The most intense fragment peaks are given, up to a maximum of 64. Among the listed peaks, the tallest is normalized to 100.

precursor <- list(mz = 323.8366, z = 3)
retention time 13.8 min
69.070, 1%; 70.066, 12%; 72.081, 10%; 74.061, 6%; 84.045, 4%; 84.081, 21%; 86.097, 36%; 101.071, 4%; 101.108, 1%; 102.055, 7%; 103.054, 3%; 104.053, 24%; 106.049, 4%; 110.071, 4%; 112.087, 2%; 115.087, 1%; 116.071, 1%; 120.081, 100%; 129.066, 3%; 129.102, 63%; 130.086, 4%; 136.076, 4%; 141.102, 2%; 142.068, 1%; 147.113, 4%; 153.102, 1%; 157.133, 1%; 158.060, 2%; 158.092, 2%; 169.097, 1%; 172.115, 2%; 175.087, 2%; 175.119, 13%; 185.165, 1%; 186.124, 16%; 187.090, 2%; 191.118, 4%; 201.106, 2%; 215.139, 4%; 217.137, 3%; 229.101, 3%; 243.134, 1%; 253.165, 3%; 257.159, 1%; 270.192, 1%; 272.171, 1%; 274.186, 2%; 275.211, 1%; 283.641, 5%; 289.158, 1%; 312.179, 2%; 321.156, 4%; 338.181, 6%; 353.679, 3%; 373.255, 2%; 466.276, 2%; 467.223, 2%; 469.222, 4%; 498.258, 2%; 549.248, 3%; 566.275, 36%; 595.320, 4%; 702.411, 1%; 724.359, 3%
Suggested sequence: FAGKPMYR [0.98]
Mods: none
Mass error: -2.3 ppm
Intensity explained: 57%
Measured neutral mass: 968.488 Da
Ions assigned:
mz,ion
120.081,F immonium
566.275,y4
104.053,M immonium
84.081,K-NH3 immonium
186.124,int. GK
175.119,y1
70.066,P immonium
338.181,y2
283.641,y4^2+
469.222,y3
136.076,Y immonium
191.118,a2
101.071,int. AG-CO
321.156,y2-NH3
229.101,int. PM
549.248,y4-NH3
129.066,int. AG
158.092,y1-NH3
201.106,int. PM-CO
112.087,R-NH3 immonium
257.159,int. AGK
101.108,K immonium

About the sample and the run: The peptides come from proteins digested with trypsin. Note that fragmentation was by HCD.